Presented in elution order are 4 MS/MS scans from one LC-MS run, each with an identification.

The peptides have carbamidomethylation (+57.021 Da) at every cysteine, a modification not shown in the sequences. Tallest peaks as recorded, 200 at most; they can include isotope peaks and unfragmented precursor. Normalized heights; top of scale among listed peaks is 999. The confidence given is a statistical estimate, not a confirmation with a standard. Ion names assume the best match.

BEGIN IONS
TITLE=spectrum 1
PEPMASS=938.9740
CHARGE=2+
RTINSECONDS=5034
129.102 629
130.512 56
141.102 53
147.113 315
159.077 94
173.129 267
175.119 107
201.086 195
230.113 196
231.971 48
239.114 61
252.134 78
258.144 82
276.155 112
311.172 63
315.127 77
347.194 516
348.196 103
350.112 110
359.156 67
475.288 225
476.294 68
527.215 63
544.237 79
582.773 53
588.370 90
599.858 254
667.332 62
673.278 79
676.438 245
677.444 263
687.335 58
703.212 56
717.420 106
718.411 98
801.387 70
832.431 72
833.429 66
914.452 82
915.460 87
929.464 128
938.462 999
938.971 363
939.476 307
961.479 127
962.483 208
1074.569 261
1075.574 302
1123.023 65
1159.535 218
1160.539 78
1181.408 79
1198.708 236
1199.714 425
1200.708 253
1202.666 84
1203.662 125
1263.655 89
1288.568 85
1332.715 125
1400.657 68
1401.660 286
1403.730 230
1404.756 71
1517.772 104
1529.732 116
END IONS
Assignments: y1 +K at 147.113, y2 +E at 276.155, y3 +A at 347.194, y4 +K at 475.288, y5 +L at 588.370, y6 +E at 717.420, y7 +D at 832.431, y8 +E at 961.479, y9 +I at 1074.569, y10 +K at 1202.666, b2 +SA at 159.077, b3 +A at 230.113, b4 +E at 359.156, b6 +NA at 544.237, b7 +E at 673.278, b9 +KI at 914.452, b13 at 1400.657, y1-H2O at 129.102, y2-H2O at 258.144, b6-NH3 at 527.215, parent-NH3(2+) at 929.464, internal-AEN at 315.127, y3 iso1 at 348.196, y4 iso1 at 476.294, y7 iso1 at 833.429, b9 iso1 at 915.460, y8 iso1 at 962.483, y9 iso1 at 1075.574, y10 iso1 at 1203.662, b13 iso1 at 1401.660
Best hit: SAAENAEKIEDELKAEK selected as M+2
Confidence: almost certain
Calculated mass: 1873.9269 Da; Stretches of unproven order: S1-A2, N5-A6

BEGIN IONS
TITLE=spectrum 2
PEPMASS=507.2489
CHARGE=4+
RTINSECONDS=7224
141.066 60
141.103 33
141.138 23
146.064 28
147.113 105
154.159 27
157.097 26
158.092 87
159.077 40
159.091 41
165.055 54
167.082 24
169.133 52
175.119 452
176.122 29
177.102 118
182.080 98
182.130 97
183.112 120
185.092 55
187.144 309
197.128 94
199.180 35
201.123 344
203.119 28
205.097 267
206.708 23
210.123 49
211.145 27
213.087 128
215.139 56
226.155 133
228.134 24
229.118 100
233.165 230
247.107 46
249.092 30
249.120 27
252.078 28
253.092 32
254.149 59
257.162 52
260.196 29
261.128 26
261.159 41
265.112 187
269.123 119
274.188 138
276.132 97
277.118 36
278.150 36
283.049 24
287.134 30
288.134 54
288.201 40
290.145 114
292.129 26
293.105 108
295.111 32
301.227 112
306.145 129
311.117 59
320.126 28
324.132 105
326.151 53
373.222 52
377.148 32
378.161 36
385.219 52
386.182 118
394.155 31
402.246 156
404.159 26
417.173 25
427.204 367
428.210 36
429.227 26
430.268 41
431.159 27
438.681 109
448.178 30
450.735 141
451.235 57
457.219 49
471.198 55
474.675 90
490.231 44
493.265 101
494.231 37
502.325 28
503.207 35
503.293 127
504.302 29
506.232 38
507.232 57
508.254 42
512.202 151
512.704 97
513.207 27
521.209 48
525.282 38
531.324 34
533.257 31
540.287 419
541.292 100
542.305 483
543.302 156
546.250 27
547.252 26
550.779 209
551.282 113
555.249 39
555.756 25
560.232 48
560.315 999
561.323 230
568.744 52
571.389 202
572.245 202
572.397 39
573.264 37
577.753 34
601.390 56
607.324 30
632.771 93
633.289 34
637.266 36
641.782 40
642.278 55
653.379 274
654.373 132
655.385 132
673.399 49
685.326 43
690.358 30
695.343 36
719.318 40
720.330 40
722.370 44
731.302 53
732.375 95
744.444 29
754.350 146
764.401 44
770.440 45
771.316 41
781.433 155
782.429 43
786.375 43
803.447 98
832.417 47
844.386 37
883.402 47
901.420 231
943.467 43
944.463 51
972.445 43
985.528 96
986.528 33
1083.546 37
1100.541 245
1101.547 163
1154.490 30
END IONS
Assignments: y1 +R at 175.119, y2 +V at 274.188, y3 +Q at 402.246, y4 +T at 503.293, y5 +G at 560.315, y6 +L at 673.399, y7 +A at 744.444, b2 +[Acetyl]-MH at 311.117, b8(2+) at 521.209, b9 +I at 1154.490, b9(2+) at 577.753, b10(2+) +Q at 641.782, y1-NH3 at 158.092, y2-NH3 at 257.162, y3-NH3 at 385.219, y5-H2O at 542.305, y6-H2O at 655.385, b2-H2O at 293.105, b3-H2O at 394.155, b6-H2O at 771.316, b8-H2O(2+) at 512.202, b9-H2O(2+) at 568.744, b10-H2O(2+) at 632.771, a1 at 146.064, internal-GTQ-H2O at 269.123, internal-GTQ at 287.134, y1 iso1 at 176.122, y4 iso1 at 504.302, b8-H2O(2+) iso1 at 512.704, b8-H2O(2+) iso2 at 513.207, y5 iso1 at 561.323, b10(2+) iso1 at 642.278
Best hit: [Acetyl]-MHTTFEHDIQALGTQVR
Confidence: highly likely
Calculated mass: 2024.9738 Da; Stretches of unproven order: M1-H2, T3-D8

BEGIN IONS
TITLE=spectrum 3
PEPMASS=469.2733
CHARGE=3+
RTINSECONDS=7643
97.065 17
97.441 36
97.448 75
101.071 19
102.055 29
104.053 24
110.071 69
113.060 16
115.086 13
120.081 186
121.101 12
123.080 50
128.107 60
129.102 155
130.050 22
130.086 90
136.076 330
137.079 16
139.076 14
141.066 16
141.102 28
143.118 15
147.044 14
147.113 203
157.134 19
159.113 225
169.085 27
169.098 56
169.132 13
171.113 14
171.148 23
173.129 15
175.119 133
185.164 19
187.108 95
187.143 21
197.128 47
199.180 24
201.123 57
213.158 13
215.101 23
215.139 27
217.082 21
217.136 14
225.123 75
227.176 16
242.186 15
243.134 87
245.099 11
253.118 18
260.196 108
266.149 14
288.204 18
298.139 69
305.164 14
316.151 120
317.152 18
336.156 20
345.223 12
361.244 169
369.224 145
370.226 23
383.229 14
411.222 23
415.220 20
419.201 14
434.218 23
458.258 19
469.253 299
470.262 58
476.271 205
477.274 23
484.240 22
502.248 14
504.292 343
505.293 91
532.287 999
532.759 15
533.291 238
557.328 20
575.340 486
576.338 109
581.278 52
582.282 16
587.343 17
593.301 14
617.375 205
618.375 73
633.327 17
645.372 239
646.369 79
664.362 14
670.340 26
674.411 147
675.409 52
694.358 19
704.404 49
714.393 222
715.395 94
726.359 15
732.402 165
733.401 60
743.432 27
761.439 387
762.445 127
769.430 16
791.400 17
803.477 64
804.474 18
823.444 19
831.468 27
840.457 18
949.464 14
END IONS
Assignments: y1 +K at 147.113, y2 +L at 260.196, y3 +T at 361.244, y4 +D at 476.271, y5 +V at 575.340, y6 +V at 674.411, y7 +S at 761.439, b3 +[Acetyl]-RLG at 369.224, b4 +Y at 532.287, b5 +I at 645.372, b6 +S at 732.402, b7 +V at 831.468, y1-H2O at 129.102, y1-NH3 at 130.086, y2-H2O at 242.186, y4-H2O at 458.258, y5-H2O at 557.328, y7-H2O at 743.432, b6-H2O at 714.393, a4 at 504.292, a5 at 617.375, a6 at 704.404, a7 at 803.477, internal-LG-CO at 143.118, internal-SV-CO at 159.113, internal-SV-H2O at 169.098, internal-LG at 171.113, internal-IS-CO at 173.129, internal-SV at 187.108, internal-TL-CO at 187.143, internal-TL-H2O at 197.128, internal-IS at 201.123, internal-VD at 215.101, internal-TL at 215.139, internal-DT at 217.082, internal-VDT-H2O at 298.139, internal-VDT at 316.151, internal-VVDT at 415.220, imm(Y) at 136.076, imm(Y) iso1 at 137.079, internal-VDT iso1 at 317.152, b3 iso1 at 370.226, y4 iso1 at 477.274, a4 iso1 at 505.293, b4 iso1 at 533.291, a5 iso1 at 618.375, y6 iso1 at 675.409, b6-H2O iso1 at 715.395, b6 iso1 at 733.401, y7 iso1 at 762.445, a7 iso1 at 804.474
Best hit: [Acetyl]-RLGYISVVDTLK
Confidence: highly likely
Calculated mass: 1404.7977 Da; Stretches of unproven order: R1-G3

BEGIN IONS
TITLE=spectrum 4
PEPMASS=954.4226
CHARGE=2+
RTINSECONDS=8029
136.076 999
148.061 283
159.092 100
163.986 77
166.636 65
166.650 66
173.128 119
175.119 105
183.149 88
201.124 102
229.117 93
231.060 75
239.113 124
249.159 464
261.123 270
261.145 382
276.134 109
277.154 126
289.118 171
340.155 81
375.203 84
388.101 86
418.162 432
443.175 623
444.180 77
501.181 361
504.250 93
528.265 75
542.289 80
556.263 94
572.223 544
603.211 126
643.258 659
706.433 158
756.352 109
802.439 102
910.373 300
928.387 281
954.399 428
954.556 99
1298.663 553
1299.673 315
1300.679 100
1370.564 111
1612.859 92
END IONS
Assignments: y1 +E at 148.061, y2 +L at 261.145, b2 +QF at 276.134, b3 +V at 375.203, b4 +E at 504.250, b7 +YTC at 928.387, b11 at 1370.564, b7-H2O at 910.373, internal-PTED at 443.175, internal-PTEDI at 556.263, imm(Y) at 136.076, internal-PTED iso1 at 444.180
Best hit: QFVEYTCPTEDIYLE selected as M+1
Confidence: almost certain
Calculated mass: 1905.8342 Da; Stretches of unproven order: Q1-F2, Y5-C7, P8-D11, I12-Y13

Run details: Species: Mus musculus. Sample details: material: whole brain lysate immunoprecipitate; treatment: control IgG IP; extract: gel plug in-gel tryptic digest. The proteins underwent trypsin digestion. The mass spectrometer used was Q Exactive Plus, with HCD as the fragmentation method.